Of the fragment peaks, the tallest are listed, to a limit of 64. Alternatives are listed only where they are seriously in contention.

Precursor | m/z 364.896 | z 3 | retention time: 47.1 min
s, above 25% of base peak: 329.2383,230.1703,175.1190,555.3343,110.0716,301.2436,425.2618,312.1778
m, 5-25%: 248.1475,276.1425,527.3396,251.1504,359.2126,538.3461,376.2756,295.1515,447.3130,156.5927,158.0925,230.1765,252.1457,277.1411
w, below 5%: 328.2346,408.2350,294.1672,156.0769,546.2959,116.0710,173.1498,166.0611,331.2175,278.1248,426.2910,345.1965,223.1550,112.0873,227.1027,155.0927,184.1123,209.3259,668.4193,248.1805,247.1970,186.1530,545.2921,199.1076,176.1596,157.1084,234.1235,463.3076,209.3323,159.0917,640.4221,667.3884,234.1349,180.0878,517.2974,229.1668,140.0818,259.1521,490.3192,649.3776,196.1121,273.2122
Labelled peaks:
175.1190  y1 +R
312.1778  y2 +H
156.5927  y2^2
425.2618  y3 +L
538.3461  y4 +L
667.3884  y5 +E
329.2383  b1 +[TMT6plex]-V
426.2910  b2 +P
555.3343  b3 +E
668.4193  b4 +L
157.1084  y1-H2O
158.0925  y1-NH3
294.1672  y2-H2O
295.1515  y2-NH3
408.2350  y3-NH3
649.3776  y5-H2O
301.2436  a1
527.3396  a3
640.4221  a4
199.1076  PE-CO internal
223.1550  LH-CO internal
227.1027  PE internal
251.1504  LH internal
110.0716  imm H
112.0873  imm R-NH3
230.1703  intact tag
Call: [TMT6plex]-VPELLHR
Confidence: secure
Modified residues: a TMT 6/10/11-plex tag on the N-terminus
Chemical formula: C47[13C]4H86N13[15N]O12
Monoisotopic mass: 1091.6654 Da
Cleavages seen: 6 of 6
Observed mass: 1091.666 Da

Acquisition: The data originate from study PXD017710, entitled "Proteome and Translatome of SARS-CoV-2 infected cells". Sample: Homo sapiens. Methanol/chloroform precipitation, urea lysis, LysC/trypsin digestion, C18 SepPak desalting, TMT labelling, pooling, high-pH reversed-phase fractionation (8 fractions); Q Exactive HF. Experimental condition: run type: fraction series; material: cells; fraction: 5. Enzymatic digestion was performed using trypsin. The fragmentation method was HCD, and the measurements were made on Q Exactive HF.